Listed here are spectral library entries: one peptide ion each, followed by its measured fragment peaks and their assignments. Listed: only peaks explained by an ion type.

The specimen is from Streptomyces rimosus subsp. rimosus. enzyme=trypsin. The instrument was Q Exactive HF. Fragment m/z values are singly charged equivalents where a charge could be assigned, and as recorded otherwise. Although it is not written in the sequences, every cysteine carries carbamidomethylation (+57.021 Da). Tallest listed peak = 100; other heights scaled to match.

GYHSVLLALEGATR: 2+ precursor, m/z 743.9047
110.07 90 imm. H
136.08 16 imm. Y
157.13 8 int(LA-CO)
158.09 4 y1-NH3
175.12 29 y1
185.13 15 int(LA)
193.10 7 a2
199.18 5 int(LL-CO)
207.09 4 int(HS-H2O)
225.10 16 int(HS)
227.18 4 int(LL)
314.17 11 int(ALE)
324.17 5 int(HSV)
340.14 41 b3-H2O
358.15 41 b3
404.23 21 y4
417.19 4 a4
427.17 23 b4-H2O
437.25 4 int(HSVL)
445.18 28 b4
516.26 7 a5
526.24 25 b5-H2O
533.27 12 y5
544.25 11 b5
629.34 5 a6
639.33 7 b6-H2O
646.36 18 y6
657.34 16 b6
830.48 57 y8
841.46 5 b8
943.56 82 y9
1042.63 47 y10
1111.65 4 y11-H2O
1129.66 100 y11
1248.71 29 y12-H2O
1266.72 29 y12
Confidence in the match: confident